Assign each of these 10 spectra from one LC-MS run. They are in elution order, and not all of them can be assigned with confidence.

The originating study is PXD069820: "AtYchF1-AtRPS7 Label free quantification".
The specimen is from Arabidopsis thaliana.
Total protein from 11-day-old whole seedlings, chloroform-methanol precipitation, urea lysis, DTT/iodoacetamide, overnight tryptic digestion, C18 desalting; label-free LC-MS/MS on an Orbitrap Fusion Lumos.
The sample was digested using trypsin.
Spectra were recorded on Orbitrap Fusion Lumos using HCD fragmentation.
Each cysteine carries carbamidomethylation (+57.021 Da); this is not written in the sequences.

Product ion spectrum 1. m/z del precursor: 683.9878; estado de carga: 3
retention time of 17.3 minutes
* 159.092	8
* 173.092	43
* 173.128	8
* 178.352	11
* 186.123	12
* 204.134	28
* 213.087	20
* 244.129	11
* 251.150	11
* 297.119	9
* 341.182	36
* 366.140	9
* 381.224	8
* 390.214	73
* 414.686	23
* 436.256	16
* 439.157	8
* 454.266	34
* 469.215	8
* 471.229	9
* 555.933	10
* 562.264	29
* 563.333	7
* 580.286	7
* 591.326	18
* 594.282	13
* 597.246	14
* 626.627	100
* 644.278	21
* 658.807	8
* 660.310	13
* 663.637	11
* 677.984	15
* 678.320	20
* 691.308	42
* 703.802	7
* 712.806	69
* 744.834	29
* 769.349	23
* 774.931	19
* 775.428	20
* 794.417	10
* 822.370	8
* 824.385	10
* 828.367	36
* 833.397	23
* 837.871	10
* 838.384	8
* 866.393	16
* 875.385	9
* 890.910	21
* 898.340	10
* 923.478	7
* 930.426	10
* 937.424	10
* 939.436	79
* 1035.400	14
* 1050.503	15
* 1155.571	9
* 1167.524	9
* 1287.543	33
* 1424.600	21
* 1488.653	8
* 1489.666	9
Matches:
1) ATPDKIHGCELHEGDWGK [99%]
Modified residues: only the fixed ones
Molecular formula: C88H132N26O29S
Labelled peaks:
- y16+++, 626.627
- y16++, 939.436
- y3, 390.214
- y12++, 712.806
- b2, 173.092
- y6, 691.308
- y7, 828.367
- int. PDK, 341.182
- int. PDKI, 454.266
- y11, 1287.543
- y5, 562.264
- y2, 204.134
- y13++, 769.349
- y14++, 833.397
- y7++, 414.686
- y12, 1424.600
- y11++, 644.278
- y15++, 890.910
- prec-NH3+++, 678.320
- int. PD, 213.087
- int. PDKIH, 591.326
- prec-H2O+++, 677.984
- y17+++, 660.310
- y2-H2O, 186.123
- int. DK, 244.129
- int. IH, 251.150
- y14-H2O++, 824.385
- y16-H2O++, 930.426
- y8++, 471.229
- b15-NH3++, 822.370
- int. HEGD, 439.157
- Imm-W, 159.092
- y12-H2O++, 703.802

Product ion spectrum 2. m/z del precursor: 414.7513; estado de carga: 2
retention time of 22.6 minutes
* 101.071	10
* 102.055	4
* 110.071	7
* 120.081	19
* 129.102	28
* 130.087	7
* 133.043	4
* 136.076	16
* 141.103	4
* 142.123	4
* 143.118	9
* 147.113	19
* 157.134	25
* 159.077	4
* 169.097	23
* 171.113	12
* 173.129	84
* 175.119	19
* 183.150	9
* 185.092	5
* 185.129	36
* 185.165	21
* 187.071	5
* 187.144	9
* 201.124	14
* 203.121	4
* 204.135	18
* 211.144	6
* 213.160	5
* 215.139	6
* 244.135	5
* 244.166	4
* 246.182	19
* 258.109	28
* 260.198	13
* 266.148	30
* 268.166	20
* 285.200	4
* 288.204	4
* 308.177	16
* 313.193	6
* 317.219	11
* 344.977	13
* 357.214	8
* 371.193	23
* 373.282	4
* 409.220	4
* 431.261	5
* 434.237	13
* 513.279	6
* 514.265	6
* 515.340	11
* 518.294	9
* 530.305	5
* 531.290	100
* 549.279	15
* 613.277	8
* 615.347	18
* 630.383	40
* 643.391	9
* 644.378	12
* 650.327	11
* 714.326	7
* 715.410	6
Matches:
1) LAIPSATR [90%]
Modified residues: none
Molecular formula: C36H65N11O11
Labelled peaks:
- y5, 531.290
- b2, 185.129
- y5++, 266.148
- a2, 157.134
- y1, 175.119
- y4, 434.237
- y6, 644.378
- y7, 715.410
- y5-H2O, 513.279
- y5-NH3, 514.265

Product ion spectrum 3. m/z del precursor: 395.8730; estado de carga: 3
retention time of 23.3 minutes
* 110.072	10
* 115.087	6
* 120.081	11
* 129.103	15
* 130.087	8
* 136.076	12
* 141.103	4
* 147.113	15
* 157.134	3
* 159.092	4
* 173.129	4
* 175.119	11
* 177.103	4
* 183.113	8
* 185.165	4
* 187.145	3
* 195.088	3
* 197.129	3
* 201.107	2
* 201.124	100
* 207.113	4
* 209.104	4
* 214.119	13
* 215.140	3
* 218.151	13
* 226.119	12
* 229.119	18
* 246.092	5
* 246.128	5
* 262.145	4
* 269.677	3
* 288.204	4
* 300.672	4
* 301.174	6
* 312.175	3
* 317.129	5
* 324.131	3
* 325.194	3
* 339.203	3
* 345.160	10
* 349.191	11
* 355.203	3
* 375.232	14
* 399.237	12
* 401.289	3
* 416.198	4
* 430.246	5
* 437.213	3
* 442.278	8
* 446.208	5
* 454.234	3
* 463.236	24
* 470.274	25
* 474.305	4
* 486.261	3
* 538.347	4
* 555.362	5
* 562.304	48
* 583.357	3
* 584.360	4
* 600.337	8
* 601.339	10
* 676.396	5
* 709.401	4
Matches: no confident match

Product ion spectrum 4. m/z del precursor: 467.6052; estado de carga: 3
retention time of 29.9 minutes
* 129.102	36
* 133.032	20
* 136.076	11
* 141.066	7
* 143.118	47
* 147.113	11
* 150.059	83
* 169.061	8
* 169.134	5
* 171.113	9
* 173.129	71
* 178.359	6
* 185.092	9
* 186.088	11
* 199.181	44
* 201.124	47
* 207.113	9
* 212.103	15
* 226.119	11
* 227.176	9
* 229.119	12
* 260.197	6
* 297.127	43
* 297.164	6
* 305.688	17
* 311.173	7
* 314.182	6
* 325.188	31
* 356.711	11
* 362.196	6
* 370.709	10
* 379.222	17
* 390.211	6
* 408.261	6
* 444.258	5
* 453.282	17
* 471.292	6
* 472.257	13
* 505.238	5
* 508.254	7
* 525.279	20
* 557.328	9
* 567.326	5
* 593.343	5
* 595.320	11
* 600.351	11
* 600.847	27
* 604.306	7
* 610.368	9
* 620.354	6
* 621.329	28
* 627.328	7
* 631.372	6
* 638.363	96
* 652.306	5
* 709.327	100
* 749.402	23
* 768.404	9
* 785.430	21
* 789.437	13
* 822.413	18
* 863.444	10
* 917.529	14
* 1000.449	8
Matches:
1) SISPVKADELTLK [99%]
Modified residues: none
Molecular formula: C62H109N15O21
Labelled peaks:
- a2, 173.129
- b2, 201.124
- y1-H2O, 129.102
- y11++, 600.847
- y8, 917.529
- y7, 789.437
- y1, 147.113
- y10++, 557.328
- y2, 260.197

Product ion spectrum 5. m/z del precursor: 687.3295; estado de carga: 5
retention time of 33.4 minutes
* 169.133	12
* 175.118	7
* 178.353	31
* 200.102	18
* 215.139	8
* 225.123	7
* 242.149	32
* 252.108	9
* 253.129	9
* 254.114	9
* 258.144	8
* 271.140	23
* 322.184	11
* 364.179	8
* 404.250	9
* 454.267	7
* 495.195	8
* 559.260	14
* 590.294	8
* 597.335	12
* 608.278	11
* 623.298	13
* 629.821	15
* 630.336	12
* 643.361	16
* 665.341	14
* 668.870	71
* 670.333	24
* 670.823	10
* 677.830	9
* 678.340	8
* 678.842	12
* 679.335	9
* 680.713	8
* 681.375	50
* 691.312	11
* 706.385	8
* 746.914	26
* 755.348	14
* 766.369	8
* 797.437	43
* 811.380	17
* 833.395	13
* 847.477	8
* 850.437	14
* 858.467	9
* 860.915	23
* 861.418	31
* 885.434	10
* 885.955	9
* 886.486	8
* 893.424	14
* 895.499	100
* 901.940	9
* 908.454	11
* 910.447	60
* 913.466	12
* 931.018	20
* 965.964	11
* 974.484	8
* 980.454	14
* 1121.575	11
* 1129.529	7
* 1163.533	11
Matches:
1) NENHLFPDAVGHHIQGVSVHDGEWDTHGSIK [60%]
Labelled peaks:
- b6, 755.348
- y25+++, 893.424
- y12++, 691.312
- b5, 608.278
- y4, 404.250
- b4, 495.195
- y10, 1129.529

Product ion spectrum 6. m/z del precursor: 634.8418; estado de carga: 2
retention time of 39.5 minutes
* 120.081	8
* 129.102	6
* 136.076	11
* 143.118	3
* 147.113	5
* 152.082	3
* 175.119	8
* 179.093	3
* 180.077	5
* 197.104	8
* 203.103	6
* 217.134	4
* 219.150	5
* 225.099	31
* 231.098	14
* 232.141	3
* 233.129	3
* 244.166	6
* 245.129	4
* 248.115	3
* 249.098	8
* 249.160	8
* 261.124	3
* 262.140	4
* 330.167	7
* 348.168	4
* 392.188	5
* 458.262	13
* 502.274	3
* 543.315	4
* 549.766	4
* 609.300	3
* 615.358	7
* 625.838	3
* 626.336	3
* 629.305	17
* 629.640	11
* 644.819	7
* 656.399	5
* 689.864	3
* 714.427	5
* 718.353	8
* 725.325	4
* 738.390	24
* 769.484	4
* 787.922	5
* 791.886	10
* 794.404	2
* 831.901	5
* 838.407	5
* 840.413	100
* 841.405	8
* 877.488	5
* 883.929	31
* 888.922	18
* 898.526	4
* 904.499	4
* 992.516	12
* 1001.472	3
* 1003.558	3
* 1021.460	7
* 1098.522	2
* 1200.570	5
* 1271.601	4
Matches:
1) QHVFWIPVDK [90%]
Modified residues: none
Molecular formula: C62H89N15O14
Labelled peaks:
- y4, 458.262
- b2-NH3, 249.098
- Imm-F, 120.081
- y1-H2O, 129.102
- y1, 147.113
- y2, 262.140
- y7, 904.499
- b3-NH3, 348.168
- prec-NH3++, 626.336
- b2-H2O, 248.115
- prec-H2O++, 625.838
- y8, 1003.558
- b6-NH3, 794.404

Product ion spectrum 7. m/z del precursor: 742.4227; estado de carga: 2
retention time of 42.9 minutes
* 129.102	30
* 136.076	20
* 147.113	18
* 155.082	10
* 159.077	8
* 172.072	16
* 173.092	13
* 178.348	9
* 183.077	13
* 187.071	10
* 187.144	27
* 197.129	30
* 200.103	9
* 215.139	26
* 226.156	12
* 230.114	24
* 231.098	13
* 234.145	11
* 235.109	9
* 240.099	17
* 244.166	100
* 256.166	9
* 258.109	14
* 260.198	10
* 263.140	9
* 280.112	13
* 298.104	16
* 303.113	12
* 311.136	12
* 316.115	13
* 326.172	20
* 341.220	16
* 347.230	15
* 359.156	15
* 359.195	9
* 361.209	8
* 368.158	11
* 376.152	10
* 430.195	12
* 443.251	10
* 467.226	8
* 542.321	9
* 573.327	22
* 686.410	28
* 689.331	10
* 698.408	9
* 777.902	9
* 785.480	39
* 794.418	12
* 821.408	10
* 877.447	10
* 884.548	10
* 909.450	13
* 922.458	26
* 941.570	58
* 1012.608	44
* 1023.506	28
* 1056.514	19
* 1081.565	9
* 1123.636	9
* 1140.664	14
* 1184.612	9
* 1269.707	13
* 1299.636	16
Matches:
1) ITEQAGVVLTLDPK [90%]
Modified residues: none
Molecular formula: C66H114N16O22
Labelled peaks:
- y2, 244.166
- y9, 941.570
- y10, 1012.608
- y7, 785.480
- b2-H2O, 197.129
- y1-H2O, 129.102
- y6, 686.410
- a2, 187.144
- b2, 215.139
- int. EQ-CO, 230.114
- y5, 573.327
- b3-H2O, 326.172
- y1, 147.113
- int. EQ-H2O, 240.099
- int. TEQ, 359.156
- y11, 1140.664
- int. EQ, 258.109
- y12, 1269.707
- int. TE, 231.098
- int. TEQA, 430.195
- y2-H2O, 226.156
- y8, 884.548
- int. LTLD, 443.251
- int. GVV, 256.166
- y3, 359.195
- y11-NH3, 1123.636
- int. QA, 200.103
Probably mixed in: EADFTTDDMILSK, charge 2, m/z 743.34; its peaks: y2 234.145, b3 316.115, y3 347.230, y7 821.408, y8 922.458, y9 1023.506

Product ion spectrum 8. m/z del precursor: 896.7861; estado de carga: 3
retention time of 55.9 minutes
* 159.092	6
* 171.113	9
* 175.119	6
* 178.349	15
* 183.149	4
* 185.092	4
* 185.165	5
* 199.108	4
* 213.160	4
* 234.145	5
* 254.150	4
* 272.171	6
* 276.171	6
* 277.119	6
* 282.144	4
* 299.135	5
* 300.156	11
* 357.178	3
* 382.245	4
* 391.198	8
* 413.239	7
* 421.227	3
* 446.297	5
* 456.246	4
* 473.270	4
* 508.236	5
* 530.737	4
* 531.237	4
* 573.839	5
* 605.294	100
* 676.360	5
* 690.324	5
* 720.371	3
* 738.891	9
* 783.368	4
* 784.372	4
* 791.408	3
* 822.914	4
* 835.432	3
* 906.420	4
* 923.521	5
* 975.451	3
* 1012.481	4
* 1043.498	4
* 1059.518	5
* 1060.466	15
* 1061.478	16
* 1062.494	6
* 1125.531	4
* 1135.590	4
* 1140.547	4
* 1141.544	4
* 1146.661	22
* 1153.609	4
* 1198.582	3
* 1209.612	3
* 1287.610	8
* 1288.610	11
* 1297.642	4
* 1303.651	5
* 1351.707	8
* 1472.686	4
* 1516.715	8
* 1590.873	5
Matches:
1) VLGADVSYGAQFEPTTEGSYAVIVSK [90%]
Modified residues: none
Molecular formula: C121H186N28O41
Labelled peaks:
- y13, 1351.707
- y2, 234.145
- y9, 923.521
- y13++, 676.360
- a2, 185.165
- y4, 446.297
- y11, 1153.609
- b2, 213.160
- b5, 456.246

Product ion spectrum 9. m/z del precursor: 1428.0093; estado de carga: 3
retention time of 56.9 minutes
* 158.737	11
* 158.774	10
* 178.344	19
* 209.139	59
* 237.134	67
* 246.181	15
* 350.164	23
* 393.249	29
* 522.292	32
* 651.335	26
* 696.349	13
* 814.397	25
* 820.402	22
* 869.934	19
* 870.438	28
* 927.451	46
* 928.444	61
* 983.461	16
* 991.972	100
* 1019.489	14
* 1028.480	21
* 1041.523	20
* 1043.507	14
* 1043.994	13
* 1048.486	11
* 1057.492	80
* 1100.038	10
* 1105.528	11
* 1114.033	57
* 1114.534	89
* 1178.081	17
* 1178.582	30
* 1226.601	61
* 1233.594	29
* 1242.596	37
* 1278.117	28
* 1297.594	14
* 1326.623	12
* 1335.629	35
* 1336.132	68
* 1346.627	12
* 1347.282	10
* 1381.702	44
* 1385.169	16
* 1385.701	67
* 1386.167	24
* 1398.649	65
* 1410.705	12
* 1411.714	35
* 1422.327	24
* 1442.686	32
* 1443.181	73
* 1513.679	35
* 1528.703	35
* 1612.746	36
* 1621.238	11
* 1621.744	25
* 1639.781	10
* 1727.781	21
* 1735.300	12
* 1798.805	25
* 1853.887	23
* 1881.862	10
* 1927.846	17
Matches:
1) HVMTNLGEKLTDEEVEEMIREADVDGDGQINYEEFVK [90%]
Modified residues: none
Molecular formula: C182H285N47O68S2
Labelled peaks:
- b25++ 13C, 1443.181
- b23++ 13C, 1336.132
- b2, 237.134
- y12, 1398.649
- y10, 1226.601
- y7, 928.444
- a2, 209.139
- b21++, 1242.596
- y14, 1612.746
- b23++, 1335.629
- y13, 1513.679
- b27++, 1528.703
- y4, 522.292
- b25++, 1442.686
- b20++ 13C, 1178.582
- b21-H2O++, 1233.594
- y3, 393.249
- b22++, 1278.117
- y5, 651.335
- y16, 1798.805
- y6, 814.397
- b29++ 13C, 1621.744
- prec-NH3+++, 1422.327
- b3-H2O, 350.164
- y15, 1727.781
- y8, 1041.523
- b20++, 1178.081
- y17, 1927.846
- b24++, 1385.169
- y2, 246.181
- b6, 696.349
- b23-H2O++, 1326.623
- b29++, 1621.238
- b19++, 1100.038

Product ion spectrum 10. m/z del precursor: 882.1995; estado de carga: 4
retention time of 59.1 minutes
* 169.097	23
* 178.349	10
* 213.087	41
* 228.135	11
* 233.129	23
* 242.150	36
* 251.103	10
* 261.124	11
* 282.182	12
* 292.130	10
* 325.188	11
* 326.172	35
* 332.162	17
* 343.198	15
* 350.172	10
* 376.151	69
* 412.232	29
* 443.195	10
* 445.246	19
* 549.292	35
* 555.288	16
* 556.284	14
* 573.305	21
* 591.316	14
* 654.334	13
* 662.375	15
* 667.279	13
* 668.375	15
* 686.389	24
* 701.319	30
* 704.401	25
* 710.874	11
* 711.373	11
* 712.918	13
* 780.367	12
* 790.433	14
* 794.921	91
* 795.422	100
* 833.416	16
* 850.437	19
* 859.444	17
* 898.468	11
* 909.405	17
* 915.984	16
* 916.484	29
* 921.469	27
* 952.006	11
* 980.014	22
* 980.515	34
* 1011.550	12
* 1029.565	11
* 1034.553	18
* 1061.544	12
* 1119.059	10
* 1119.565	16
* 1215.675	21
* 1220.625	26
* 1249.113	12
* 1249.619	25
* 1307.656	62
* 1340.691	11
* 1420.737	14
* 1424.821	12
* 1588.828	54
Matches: no peptide assigned